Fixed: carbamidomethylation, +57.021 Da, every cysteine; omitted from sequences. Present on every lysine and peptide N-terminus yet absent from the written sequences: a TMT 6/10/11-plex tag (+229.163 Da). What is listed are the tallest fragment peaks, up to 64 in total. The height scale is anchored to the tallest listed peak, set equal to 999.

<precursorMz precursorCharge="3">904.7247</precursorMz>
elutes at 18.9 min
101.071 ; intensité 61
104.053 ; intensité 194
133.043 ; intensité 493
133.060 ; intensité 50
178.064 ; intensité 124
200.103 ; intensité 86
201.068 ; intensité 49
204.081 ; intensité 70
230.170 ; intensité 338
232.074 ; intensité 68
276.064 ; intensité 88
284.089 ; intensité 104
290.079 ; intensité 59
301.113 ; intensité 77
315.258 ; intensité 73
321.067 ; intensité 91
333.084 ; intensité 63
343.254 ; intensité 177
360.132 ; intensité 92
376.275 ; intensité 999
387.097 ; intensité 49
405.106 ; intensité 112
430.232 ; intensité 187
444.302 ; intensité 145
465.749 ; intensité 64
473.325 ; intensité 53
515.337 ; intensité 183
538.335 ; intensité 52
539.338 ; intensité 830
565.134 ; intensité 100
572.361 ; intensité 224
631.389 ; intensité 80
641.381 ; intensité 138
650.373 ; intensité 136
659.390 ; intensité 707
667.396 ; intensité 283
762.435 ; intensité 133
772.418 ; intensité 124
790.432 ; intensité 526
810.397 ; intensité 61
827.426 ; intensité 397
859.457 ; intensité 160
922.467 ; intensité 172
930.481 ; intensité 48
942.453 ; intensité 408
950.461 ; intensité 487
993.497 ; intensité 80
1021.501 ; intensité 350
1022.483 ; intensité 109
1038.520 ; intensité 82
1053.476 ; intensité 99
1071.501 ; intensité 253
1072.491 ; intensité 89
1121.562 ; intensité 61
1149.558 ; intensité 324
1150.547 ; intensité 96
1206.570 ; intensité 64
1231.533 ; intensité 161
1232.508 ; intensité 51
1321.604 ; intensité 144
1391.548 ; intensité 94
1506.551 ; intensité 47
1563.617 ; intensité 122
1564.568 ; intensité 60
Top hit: LTAGSMCAQGDCCEDCQYK (prob. 99%)
PTMs: only the fixed ones; Formula: C102[13C]8H176N28[15N]2O39S5; Calculated mass: 2711.1524 Da; Precursor error: -0.0 ppm; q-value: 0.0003; Protein: ADAM like decysin 1 (ADAMDEC1, A0A8V0ZFU0); Position in protein: 440-458; Protein's organism: Gallus gallus; Neutral mass: 2711.152 Da
Peak assignments: 101.07: Q immonium; 104.05: M immonium; 133.04: C(cam) immonium; 200.10: internal AQ; 204.08: internal CA-28; 230.17: whole tag; 232.07: internal CA; 276.06: internal DC; 290.08: internal CE; 301.11: internal QGD; 315.26: a1; 321.07: internal CC; 333.08: internal GDC; 343.25: b1; 360.13: internal CAQ; 376.28: y1; 387.10: internal CED-18; 405.11: internal CED; 444.30: b2; 515.34: b3; 539.34: y2; 565.13: internal DCCE; 572.36: b4; 641.38: b5-18; 650.37: y3-17; 659.39: b5; 667.40: y3; 762.44: a6; 772.42: b6-18; 790.43: b6; 810.40: y4-17; 827.43: y4; 922.47: a7; 942.45: y5; 950.46: b7; 1021.50: b8; 1053.48: y6-18; 1071.50: y6; 1121.56: a9; 1149.56: b9; 1206.57: b10; 1231.53: y7; 1321.60: b11; 1391.55: y8; 1563.62: y10

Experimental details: The specimen is from Gallus gallus. Sample conditions: strain: specific-pathogen-free chicken; material: bursa of Fabricius; fraction: 5. Proteolysis was carried out with trypsin. These are HCD spectra acquired on Q Exactive Plus.